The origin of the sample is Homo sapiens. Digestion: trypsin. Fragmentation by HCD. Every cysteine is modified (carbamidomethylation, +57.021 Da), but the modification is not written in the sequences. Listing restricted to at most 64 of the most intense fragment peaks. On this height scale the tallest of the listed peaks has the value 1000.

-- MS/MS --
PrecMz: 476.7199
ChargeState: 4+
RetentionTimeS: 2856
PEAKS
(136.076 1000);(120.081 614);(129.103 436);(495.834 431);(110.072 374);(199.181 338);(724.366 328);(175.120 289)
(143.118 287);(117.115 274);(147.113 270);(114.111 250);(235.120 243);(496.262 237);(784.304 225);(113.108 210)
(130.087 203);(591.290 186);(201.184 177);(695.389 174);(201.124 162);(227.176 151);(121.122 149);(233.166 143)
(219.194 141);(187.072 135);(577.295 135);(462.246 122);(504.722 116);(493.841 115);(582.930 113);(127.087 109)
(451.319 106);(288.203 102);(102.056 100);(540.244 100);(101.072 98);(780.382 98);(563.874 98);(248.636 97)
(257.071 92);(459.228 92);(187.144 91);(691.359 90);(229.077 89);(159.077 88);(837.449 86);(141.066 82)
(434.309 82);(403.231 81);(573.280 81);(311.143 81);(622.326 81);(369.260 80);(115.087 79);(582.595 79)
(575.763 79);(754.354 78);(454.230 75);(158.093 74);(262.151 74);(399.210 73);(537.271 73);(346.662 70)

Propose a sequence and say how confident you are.
HPGLGEYAACQSHAFMK, 99%

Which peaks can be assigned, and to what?
101.072 (imm Q); 102.056 (imm E); 110.072 (imm H); 120.081 (imm F); 129.103 (y1-18); 130.087 (y1-17); 136.076 (imm Y); 147.113 (y1); 235.120 (b2); 248.636 (y4^2); 454.230 (internal PGLGE); 462.246 (b5); 496.262 (y4); 504.722 (y8^2); 540.244 (y9^2); 573.280 (b6-18); 575.763 (y10^2); 591.290 (b6); 754.354 (b7)

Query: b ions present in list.
b2, b5, b6 and b7.